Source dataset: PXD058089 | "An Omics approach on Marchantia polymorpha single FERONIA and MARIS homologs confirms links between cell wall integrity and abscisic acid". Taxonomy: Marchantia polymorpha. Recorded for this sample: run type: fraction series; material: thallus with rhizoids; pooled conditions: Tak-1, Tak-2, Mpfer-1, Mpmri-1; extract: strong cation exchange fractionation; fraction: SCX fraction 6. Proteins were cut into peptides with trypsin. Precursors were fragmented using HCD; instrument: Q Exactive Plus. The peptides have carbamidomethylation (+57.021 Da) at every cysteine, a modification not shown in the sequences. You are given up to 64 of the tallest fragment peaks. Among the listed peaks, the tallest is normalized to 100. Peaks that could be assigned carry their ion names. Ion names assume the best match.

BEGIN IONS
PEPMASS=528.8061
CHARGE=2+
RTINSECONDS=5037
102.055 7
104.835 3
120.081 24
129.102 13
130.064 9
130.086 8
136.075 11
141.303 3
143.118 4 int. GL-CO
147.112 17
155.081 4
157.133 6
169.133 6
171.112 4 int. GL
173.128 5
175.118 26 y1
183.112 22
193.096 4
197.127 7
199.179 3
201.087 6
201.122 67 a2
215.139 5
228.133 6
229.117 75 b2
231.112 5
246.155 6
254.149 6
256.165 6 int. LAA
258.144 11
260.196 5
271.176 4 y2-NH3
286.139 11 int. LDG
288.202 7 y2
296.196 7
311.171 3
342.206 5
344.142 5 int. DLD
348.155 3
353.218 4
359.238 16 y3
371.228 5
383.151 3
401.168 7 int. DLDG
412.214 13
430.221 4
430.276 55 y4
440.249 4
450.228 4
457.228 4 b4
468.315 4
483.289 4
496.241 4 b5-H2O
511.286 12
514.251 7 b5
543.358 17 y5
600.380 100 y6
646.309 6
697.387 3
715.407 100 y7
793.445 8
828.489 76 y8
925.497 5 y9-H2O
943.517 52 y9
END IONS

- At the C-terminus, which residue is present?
  R, arginine.

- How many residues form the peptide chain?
  The peptide has 10 residues.

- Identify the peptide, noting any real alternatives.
  LDLDGLAALR (high)

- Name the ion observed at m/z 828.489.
  Assignment for m/z 828.489: y8, i.e. the last 8 residues (LDGLAALR), charge 1+.

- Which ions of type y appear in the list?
  y1, y2, y3, y4, y5, y6, y7, y8 and y9.